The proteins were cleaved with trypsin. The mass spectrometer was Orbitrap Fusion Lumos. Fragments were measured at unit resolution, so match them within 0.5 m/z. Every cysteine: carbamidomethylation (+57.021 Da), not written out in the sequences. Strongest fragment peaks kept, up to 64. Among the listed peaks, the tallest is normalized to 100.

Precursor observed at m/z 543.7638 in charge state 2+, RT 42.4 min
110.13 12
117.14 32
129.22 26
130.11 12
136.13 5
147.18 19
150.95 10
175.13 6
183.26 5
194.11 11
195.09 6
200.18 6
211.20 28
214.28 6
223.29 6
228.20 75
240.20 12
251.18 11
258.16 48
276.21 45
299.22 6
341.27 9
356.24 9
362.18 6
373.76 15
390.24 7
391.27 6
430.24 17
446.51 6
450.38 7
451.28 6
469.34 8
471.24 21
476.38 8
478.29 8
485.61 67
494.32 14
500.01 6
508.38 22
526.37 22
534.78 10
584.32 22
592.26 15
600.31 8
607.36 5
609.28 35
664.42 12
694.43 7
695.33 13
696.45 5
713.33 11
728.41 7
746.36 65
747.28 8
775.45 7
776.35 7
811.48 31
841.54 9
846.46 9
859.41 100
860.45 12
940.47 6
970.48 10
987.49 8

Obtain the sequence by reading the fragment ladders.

Precursor: m/z 543.7638; charge: 2+; neutral mass: 1085.513 Da.

We read the y series from the C-terminus, starting from water plus a proton (19.018):
y1 147.18: +128.16 = K/Q
y2 276.21: +129.03 = E
y3 391.27: +115.06 = D
y? 609.28: +218.01 = a gap consistent with A + F, or A + M(+15.99), or M + S
y? 746.36: +137.08 = H
y? 859.41: +113.05 = L/I
y? 987.49: +128.08 = K/Q
Gap between the last y ion and the whole peptide (MH+): 99.03 = V

b ladder, read from the N-terminal end, beginning with a proton (1.007):
b2 228.20: +227.19 = a gap consistent with A + R, or K/Q + V, or L/I + N
b3 341.27: +113.07 = L/I
b4 478.29: +137.02 = H
b6 811.48: +333.19 = a gap consistent with F + W, or M(+15.99) + W
b7 940.47: +128.99 = E
Last b ion to MH+ minus water: 128.04 = K/Q

These steps get as far as V(K/Q)LH<gap 218.01>DE(K/Q), leaving the gaps open. Each L may be isoleucine.

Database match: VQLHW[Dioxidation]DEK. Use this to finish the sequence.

The gap of 218.01 is W[Dioxidation], calculated 218.069.
Its calculated mass is 1085.514 Da, and the precursor gives 1085.513.

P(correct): 90%
Ion assignments:
110.13 imm H
129.22 y1-H2O
147.18 y1
200.18 a2
211.20 b2-NH3
228.20 b2
258.16 y2-H2O
276.21 y2
341.27 b3
373.76 y5++
391.27 y3
430.24 y6++
450.38 a4
478.29 b4
494.32 y7++
534.78 p-H2O++
592.26 y4-NH3
609.28 y4
728.41 y5-H2O
746.36 y5
747.28 y5 M+1
811.48 b6
859.41 y6
860.45 y6 M+1
940.47 b7
970.48 y7-NH3
987.49 y7